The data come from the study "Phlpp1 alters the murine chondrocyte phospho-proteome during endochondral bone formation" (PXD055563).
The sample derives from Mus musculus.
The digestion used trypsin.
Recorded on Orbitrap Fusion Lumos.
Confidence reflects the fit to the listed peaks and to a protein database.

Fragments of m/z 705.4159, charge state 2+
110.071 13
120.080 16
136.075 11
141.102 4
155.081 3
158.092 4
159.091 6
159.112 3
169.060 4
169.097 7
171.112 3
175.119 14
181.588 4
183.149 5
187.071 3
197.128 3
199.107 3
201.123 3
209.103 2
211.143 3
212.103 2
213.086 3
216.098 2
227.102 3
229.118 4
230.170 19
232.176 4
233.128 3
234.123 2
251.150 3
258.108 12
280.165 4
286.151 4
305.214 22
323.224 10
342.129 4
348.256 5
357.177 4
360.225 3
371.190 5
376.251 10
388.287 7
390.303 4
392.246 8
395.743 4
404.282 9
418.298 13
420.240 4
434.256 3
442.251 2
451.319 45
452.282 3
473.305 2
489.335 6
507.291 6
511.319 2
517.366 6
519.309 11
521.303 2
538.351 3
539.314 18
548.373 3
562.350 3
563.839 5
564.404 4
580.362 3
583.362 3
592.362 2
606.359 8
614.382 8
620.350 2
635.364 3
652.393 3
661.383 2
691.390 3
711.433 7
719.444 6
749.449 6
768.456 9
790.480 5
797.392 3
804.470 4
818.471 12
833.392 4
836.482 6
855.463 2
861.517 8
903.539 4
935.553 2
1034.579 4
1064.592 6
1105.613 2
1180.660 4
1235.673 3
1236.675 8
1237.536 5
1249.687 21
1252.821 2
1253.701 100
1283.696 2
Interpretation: (tmtpro)-AMVLAAFVQR (0.99)
Modifications: a TMTpro tag on the N-terminus | Chemical formula: C58[13C]7H109N15[15N]2O15S | Share of listed intensity explained: 18% | Backbone bonds with an ion: 7 of 9 | Protein match: E3 ubiquitin-protein ligase UBR2 (Ubr2, Q6WKZ8) | Observed mass: 1408.817 Da
Fragment annotation:
  120.08 immonium F
  158.09 y1-NH3
  175.12 y1
  286.15 y2-NH3
  305.21 intact tag
  348.26 a1
  376.25 b1
  507.29 b2
  606.36 b3
  620.35 y5
  691.39 y6
  719.44 b4
  790.48 b5
  804.47 y7
  861.52 b6
  903.54 y8
  1034.58 y9